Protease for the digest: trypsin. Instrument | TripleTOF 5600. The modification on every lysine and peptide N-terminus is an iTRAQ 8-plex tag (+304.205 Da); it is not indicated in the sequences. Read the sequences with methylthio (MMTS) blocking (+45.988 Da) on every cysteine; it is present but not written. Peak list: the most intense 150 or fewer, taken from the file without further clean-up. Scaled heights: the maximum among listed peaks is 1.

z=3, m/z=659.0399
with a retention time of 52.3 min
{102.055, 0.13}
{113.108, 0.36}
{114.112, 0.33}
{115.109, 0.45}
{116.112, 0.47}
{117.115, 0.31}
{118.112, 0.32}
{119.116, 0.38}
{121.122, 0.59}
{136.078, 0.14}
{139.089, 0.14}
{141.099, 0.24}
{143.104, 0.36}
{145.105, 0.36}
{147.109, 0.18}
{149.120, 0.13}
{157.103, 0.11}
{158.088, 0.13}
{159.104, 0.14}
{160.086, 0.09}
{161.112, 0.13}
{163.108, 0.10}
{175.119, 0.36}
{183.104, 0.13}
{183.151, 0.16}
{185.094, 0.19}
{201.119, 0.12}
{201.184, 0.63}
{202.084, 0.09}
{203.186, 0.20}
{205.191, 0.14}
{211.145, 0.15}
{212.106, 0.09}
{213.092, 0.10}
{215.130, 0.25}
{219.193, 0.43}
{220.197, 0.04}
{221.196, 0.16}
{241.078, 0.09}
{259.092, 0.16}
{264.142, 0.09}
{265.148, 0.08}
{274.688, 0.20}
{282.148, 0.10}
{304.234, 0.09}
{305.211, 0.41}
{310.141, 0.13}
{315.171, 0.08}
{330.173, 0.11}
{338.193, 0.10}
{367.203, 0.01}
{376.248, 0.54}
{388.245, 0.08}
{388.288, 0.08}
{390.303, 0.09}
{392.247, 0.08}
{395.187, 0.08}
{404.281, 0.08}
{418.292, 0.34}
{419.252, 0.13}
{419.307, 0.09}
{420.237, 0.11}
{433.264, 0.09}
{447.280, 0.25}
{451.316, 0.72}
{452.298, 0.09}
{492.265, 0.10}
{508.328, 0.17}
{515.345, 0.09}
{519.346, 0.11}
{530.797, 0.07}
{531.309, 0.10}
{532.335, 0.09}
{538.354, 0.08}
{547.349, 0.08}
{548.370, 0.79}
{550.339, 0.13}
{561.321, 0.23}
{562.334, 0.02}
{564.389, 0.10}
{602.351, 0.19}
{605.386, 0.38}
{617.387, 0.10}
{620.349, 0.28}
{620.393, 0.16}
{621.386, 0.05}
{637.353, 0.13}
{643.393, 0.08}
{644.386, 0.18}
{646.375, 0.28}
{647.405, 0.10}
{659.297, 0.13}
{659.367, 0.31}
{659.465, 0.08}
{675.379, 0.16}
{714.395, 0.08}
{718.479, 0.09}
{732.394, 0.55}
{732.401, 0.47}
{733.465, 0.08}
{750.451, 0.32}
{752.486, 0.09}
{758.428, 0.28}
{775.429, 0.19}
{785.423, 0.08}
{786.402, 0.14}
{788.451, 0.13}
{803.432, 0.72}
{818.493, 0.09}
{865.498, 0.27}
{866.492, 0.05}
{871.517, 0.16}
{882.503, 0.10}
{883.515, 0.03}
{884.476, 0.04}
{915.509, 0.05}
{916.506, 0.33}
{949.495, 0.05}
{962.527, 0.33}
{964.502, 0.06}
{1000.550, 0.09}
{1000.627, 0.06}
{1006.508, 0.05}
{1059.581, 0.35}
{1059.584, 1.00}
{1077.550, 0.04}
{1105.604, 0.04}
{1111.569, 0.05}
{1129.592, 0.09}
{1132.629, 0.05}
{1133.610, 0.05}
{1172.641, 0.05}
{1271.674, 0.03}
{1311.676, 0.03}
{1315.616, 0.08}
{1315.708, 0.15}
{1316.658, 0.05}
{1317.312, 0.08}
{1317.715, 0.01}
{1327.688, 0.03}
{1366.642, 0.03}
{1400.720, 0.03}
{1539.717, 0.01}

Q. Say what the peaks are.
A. 113.108 -> reporter; 114.112 -> reporter; 115.109 -> reporter; 116.112 -> reporter; 117.115 -> reporter; 118.112 -> reporter; 119.116 -> reporter; 121.122 -> reporter; 136.078 -> Imm-Y; 175.119 -> y1; 305.211 -> cleaved tag; 310.141 -> internal PPD; 376.248 -> b1; 447.280 -> b2; 550.339 -> y4; 561.321 -> b3; 620.349 -> y5-NH3; 675.379 -> b4; 714.395 -> b5-H2O; 732.394 -> b5; 750.451 -> y6; 785.423 -> b6-H2O; 786.402 -> b6-NH3; 803.432 -> b6; 916.506 -> b7; 962.527 -> y8; 1059.584 -> y9

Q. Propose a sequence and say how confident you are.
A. AANNGALPPDLSYIVR
Probability: 90%

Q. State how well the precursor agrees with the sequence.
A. Referenced to the computed m/z of 659.0353, the error is +7.0 ppm.